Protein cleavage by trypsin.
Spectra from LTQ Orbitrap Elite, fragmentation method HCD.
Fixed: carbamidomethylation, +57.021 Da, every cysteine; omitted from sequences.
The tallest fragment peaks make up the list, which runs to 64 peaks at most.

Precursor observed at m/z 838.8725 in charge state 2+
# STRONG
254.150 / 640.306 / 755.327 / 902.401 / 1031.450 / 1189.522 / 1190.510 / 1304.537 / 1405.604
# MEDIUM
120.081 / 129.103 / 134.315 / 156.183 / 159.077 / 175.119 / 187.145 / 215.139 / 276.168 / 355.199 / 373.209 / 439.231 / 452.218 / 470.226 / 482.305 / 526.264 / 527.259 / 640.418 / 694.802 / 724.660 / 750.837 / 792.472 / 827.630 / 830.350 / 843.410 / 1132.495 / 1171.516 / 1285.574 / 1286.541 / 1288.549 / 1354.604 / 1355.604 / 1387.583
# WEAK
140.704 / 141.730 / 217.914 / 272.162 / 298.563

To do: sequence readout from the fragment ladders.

Precursor (2+) at m/z 838.8725: neutral mass 1675.730 Da.

Reading from the C-terminal end, the y series starts at water plus a proton (19.018):
y1 175.119: +156.101 = R
y2 276.168: +101.049 = T
y3 439.231: +163.063 = Y
y4 526.264: +87.033 = S
y5 640.306: +114.042 = N
y6 755.327: +115.021 = D
y7 902.401: +147.074 = F
y8 1031.450: +129.049 = E
y9 1132.495: +101.045 = T
y10 1189.522: +57.027 = G
y11 1304.537: +115.015 = D
y12 1405.604: +101.067 = T
MH+ minus the last y ion: 271.13 = maybe D + R; order not shown

We read the b series from the N-terminus, starting from a proton (1.007):
b2 159.077: +158.070 = maybe A + S, or G + T; order not shown
b3 272.162: +113.085 = L/I
b4 373.209: +101.047 = T

These singly charged ions give only part of the sequence: [158.070]LTDGTEFDNSYTR. L = Leu or Ile.

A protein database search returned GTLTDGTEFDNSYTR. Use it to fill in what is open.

Gap 158.070 -> GT (158.069)
The whole peptide comes to 1675.733 Da, against 1675.730 measured.

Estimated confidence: 99%
Matched peaks: imm(F) at 120.081; b2 at 159.077; y1 at 175.119; internal-TL-CO at 187.145; internal-TL at 215.139; b3-H2O at 254.150; b3 at 272.162; y2 at 276.168; b4-H2O at 355.199; b4 at 373.209; y3 at 439.231; b5-H2O at 470.226; y4 at 526.264; y5 at 640.306; y13-H2O^2 at 750.837; y6 at 755.327; y7 at 902.401; y8 at 1031.450; y9 at 1132.495; y10-H2O at 1171.516; y10 at 1189.522; y11-H2O at 1286.541; y11 at 1304.537; y12-H2O at 1387.583; y12 at 1405.604